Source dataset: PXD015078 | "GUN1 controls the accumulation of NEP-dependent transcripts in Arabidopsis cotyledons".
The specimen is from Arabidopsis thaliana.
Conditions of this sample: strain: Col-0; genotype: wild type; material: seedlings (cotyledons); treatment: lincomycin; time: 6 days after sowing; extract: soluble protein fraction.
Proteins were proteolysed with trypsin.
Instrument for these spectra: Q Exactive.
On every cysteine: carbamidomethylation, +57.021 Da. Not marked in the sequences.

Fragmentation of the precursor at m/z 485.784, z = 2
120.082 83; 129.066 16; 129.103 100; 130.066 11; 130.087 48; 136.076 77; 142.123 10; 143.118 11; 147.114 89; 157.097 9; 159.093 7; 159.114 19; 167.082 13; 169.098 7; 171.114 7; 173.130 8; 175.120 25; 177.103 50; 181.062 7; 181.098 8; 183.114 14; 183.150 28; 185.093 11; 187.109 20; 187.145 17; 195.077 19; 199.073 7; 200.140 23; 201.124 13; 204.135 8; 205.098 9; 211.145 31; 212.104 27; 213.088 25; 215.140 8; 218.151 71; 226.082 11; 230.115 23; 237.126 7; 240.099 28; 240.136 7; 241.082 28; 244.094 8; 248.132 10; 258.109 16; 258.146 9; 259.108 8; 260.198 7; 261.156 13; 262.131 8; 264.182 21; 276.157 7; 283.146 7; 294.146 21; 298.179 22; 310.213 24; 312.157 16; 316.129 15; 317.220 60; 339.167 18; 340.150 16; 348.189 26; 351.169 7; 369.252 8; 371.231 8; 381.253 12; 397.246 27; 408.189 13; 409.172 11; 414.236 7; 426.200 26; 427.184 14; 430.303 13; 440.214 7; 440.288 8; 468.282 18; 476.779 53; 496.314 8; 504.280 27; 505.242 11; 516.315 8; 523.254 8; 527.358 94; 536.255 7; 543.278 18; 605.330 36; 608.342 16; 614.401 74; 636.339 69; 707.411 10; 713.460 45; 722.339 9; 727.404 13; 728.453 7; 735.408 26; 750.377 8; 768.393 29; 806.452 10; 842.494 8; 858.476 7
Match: QEVSPIVAK
Match confidence: almost certain
Formula: C43H75N11O14 | Theoretical neutral mass: 969.5495 Da | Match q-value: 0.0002 | Observed mass: 969.553 Da
Assignments: y1 147.114; y2 218.151; y3 317.220; y4 430.303; y5 527.358; y5^2 264.182; y7 713.460; y8 842.494; b2 258.109; y1-H2O 129.103; y1-NH3 130.087; y2-H2O 200.140; y2-NH3 201.124; b2-H2O 240.099; b2-NH3 241.082; b3-H2O 339.167; b3-NH3 340.150; b4-H2O 426.200; b4-NH3 427.184; b5-H2O 523.254; b6-H2O 636.339; b7-H2O 735.408; b8-H2O 806.452; a2 230.115; precursor-H2O^2 476.779; int(SPI) 298.179; int(PIV) 310.213; int(PIVA) 381.253; int(VSPI) 397.246